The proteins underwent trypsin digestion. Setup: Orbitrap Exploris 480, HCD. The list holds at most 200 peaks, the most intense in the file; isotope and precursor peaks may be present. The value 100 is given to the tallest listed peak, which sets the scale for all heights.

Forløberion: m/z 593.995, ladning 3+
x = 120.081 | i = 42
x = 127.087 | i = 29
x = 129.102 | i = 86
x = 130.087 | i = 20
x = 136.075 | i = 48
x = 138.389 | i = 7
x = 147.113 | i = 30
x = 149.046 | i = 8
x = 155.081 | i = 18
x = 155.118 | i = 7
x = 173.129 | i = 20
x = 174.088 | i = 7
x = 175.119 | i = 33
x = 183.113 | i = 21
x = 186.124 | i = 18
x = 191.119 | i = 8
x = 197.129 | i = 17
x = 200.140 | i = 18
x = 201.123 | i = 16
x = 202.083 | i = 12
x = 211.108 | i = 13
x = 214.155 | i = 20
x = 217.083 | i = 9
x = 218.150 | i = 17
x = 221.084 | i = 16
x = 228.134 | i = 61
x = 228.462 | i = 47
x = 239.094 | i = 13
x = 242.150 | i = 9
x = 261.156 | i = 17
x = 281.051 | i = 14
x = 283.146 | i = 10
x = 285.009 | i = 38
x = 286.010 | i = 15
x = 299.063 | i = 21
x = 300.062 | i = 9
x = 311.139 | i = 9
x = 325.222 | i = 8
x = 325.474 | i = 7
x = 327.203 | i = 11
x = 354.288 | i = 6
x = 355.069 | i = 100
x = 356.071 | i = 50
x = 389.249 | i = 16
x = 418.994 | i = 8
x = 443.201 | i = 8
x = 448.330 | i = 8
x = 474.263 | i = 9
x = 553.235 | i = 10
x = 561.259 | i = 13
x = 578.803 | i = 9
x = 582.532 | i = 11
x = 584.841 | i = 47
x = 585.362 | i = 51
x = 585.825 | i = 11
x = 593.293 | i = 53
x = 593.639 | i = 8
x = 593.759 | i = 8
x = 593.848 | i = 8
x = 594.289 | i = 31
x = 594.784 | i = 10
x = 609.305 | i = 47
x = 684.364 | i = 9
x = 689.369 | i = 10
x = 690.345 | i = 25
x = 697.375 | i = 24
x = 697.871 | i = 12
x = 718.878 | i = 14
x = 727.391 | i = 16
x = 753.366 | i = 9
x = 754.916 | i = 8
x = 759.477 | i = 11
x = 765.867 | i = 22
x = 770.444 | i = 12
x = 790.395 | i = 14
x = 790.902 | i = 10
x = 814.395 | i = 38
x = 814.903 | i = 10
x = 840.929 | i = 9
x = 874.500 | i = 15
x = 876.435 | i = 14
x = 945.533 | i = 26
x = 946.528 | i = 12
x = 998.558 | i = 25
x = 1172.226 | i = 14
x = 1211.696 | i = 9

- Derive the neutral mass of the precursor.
  The expression (m/z − 1.00728) × 3 evaluates to 1778.963 Da.

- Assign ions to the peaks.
  147.113 y1 +K
261.156 y2 +N
389.249 y3 +K
585.362 y5 +PV
770.444 y7 +GQ
998.558 y9 +DL
727.391 y13++
228.134 b2 +IN
327.203 b3 +V
129.102 y1-H2O
130.087 y1-NH3
718.878 y13-NH3++
211.108 b2-NH3
200.140 a2
325.222 int PVK

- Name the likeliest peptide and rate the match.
  INVQNNVDLGQPVKNK
Chance of being right: 99%

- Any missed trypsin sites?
  No cut occurred after K14, so the count is 1.

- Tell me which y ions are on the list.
  y1, y2, y3, y5, y7, y9 and y13.

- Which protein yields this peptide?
  Nucleolus and neural progenitor protein (NEPRO, Q6NW34), residues 285 to 300.

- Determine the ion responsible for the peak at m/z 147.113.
  m/z 147.113, ion y1, the last residue (K), charge 1+.